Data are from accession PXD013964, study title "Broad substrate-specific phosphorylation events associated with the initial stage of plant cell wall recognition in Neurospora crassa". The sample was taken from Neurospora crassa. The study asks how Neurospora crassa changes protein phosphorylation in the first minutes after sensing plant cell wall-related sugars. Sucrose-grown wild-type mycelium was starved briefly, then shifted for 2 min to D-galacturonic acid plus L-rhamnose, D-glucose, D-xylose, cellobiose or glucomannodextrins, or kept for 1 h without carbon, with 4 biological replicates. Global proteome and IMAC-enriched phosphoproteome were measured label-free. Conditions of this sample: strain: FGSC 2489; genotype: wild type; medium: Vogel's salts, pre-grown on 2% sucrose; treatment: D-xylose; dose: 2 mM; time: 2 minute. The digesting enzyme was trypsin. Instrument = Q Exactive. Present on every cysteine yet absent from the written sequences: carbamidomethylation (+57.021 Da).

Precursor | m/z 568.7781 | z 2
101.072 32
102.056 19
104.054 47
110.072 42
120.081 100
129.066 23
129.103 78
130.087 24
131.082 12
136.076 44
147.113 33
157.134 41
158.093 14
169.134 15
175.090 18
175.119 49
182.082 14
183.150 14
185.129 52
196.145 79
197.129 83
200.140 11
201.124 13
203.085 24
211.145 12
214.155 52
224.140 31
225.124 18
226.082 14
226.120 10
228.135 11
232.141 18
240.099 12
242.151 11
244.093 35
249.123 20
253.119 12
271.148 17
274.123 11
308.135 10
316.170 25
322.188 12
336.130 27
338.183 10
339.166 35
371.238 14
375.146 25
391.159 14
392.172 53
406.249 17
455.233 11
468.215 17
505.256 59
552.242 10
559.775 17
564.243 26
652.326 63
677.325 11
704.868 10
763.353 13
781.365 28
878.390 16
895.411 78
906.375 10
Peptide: QLNEFICGR
Confidence: firm
Also possible: -
Precursor error: -2.4 ppm | Bond coverage: 7 of 8 | Source protein: Nuclear pore complex subunit Nup192 (NCU00273, Q7RZU0) | Residues: 299-307 | Observed mass: 1135.542 Da
Assignments: a1 101.072, immonium E 102.056, immonium F 120.081, y1-NH3 158.093, y1 175.119, LN-CO internal 200.140, a2 214.155, b2-H2O 224.140, b2-NH3 225.124, NE-H2O internal 226.082, LN internal 228.135, y2 232.141, b2 242.151, NE internal 244.093, IC internal 274.123, b3-H2O 338.183, b3-NH3 339.166, y3-NH3 375.146, NEF internal 391.159, y3 392.172, b4-NH3 468.215, y4 505.256, precursor-H2O^2+ 559.775, y5 652.326, y6-H2O 763.353, y6 781.365, y7-NH3 878.390, y7 895.411